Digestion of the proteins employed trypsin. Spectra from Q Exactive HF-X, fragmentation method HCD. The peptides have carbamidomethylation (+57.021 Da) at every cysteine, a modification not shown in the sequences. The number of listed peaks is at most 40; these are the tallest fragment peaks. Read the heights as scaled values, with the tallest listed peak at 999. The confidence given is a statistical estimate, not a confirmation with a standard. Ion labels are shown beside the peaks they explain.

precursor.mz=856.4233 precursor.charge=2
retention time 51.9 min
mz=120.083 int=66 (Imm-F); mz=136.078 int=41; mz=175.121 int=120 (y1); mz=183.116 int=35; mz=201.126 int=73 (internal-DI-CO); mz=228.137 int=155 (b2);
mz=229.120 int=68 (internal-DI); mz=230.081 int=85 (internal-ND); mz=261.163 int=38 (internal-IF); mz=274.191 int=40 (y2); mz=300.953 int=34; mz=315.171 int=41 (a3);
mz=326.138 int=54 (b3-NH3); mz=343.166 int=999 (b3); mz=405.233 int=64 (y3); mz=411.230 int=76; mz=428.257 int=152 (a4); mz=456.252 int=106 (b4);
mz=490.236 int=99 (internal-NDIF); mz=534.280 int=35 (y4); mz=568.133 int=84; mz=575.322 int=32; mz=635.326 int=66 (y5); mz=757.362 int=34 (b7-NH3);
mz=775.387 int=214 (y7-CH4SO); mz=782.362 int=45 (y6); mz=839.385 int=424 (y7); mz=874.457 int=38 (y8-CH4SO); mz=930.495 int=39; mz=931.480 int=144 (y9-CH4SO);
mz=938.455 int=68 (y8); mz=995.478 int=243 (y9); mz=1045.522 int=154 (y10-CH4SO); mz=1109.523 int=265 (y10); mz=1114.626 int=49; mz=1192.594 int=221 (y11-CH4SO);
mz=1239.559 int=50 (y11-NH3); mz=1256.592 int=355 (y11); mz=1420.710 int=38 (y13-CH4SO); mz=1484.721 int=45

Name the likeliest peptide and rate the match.
INDIFNGVGM[Oxidation]TEMVR, probability 99%

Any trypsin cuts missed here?
Missed sites: 0.